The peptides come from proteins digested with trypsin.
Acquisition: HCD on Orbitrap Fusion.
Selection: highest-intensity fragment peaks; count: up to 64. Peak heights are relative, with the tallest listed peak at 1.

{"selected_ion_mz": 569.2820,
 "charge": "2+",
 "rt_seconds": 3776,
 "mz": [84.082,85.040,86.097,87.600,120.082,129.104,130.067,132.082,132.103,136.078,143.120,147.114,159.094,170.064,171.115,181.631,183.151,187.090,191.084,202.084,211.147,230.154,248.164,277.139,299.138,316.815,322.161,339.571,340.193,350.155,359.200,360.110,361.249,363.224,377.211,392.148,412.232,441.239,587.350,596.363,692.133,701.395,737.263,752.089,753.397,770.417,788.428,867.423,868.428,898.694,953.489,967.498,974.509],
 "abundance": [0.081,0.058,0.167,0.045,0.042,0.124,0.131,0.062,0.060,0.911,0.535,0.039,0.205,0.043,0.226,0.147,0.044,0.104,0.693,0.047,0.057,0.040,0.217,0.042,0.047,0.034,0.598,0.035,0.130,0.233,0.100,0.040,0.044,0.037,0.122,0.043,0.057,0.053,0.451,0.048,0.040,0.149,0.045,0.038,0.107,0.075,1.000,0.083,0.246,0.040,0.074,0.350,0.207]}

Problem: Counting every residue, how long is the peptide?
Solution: Length: 9 residues.

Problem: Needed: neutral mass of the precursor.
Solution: From (m/z − 1.00728) × 2 we get 1136.549 Da.

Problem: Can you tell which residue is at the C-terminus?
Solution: It is lysine (K).

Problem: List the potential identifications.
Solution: YWSNPLETK
Est. probability: 99%

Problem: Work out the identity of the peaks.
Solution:
147.11 y(1)
248.16 y(2)
377.21 y(3)
587.35 y(5)
701.40 y(6)
788.43 y(7)
974.51 y(8)
350.16 b(2)
129.10 y(1)-H2O
230.15 y(2)-H2O
359.20 y(3)-H2O
770.42 y(7)-H2O
322.16 a(2)
183.15 int(PL-CO)
202.08 int(SN)
211.15 int(PL)
299.14 int(SNP)
340.19 int(PLE)
441.24 int(PLET)
84.08 immonium K-NH3
86.10 immonium L/I
136.08 immonium Y
159.09 immonium W